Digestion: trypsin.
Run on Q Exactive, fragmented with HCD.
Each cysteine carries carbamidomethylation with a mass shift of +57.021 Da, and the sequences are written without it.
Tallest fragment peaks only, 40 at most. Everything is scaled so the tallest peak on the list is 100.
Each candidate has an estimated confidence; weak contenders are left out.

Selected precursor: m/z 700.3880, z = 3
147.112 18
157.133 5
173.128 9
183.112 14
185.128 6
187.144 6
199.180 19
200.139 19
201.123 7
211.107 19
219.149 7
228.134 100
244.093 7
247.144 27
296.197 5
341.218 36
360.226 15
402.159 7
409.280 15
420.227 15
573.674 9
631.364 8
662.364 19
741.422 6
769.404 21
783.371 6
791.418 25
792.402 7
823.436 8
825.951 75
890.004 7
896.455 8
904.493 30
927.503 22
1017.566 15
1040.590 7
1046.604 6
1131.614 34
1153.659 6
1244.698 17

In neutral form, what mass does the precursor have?
The value is 2098.142 Da, the product of (m/z − 1.00728) and 3.

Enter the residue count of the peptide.
Peptide length = 17 residues.

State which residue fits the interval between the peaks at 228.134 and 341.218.
For a gap of 113.084, the match is leucine or isoleucine (L/I), with residue mass 113.084.

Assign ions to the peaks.
y1 147.112
y3 420.227
y4 662.364
y5 791.418
y6 904.493
y7 1017.566
y8 1131.614
y9 1244.698
y13²⁺ 823.436
b2 228.134
b3 341.218
y15-H2O²⁺ 927.503
b2-NH3 211.107
a2 200.139
int(IA-CO) 157.133
int(IA) 185.128
int(DQ) 244.093
int(ASDQ) 402.159

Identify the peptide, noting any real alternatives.
LNLIASDQLNLLEK(+114.04)CLK 0.99

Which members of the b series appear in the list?
b2 and b3.

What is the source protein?
CASP8 and FADD-like apoptosis regulator (Cflar, O35732), residues 146 to 162.

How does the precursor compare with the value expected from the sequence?
Calculation gives m/z 700.3892, hence an error of -1.6 ppm.